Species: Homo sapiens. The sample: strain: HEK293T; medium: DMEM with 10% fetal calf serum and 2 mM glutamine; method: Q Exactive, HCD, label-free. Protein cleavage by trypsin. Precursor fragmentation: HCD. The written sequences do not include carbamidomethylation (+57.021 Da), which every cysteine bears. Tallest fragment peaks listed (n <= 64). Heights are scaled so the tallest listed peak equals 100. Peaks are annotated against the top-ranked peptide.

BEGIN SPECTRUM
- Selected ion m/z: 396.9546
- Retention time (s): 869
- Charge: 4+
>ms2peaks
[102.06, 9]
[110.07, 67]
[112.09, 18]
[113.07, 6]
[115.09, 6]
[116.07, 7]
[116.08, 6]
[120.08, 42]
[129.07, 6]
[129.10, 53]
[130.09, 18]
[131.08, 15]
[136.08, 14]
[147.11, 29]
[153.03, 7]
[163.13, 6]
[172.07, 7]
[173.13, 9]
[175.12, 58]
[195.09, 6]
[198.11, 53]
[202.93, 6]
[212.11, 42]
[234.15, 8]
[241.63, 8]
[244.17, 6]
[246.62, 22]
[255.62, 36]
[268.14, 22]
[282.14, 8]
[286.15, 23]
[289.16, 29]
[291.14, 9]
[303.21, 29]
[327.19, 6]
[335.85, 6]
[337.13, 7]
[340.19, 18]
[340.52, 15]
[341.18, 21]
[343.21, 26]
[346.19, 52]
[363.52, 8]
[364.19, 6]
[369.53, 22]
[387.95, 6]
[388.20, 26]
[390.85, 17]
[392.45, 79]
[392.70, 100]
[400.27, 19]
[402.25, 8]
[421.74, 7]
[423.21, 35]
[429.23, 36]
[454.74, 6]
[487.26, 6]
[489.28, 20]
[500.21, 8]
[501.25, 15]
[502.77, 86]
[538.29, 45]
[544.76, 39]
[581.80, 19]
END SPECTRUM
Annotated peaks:
* 175.12 = y(1)
* 303.21 = y(2)
* 343.21 = y(5)^2
* 429.23 = y(7)^2
* 502.77 = y(8)^2
* 538.29 = y(9)^2
* 581.80 = y(10)^2
* 286.15 = b(2)
* 423.21 = b(3)
* 212.11 = b(3)^2
* 255.62 = b(4)^2
* 291.14 = b(5)^2
* 268.14 = b(2)-H2O
* 246.62 = b(4)-H2O^2
* 282.14 = b(5)-H2O^2
* 392.45 = parent-H2O^4
* 102.06 = E immonium
* 110.07 = H immonium
* 112.09 = R-NH3 immonium
* 120.08 = F immonium
* 392.70 = parent-H2O^4+i
Call: REHSAFGDRPEKR (0.99)
Theoretical neutral mass: 1583.7917 Da | Intensity explained: 56% | Order not shown by the fragments: R1-E2, G7-D8, R9-E11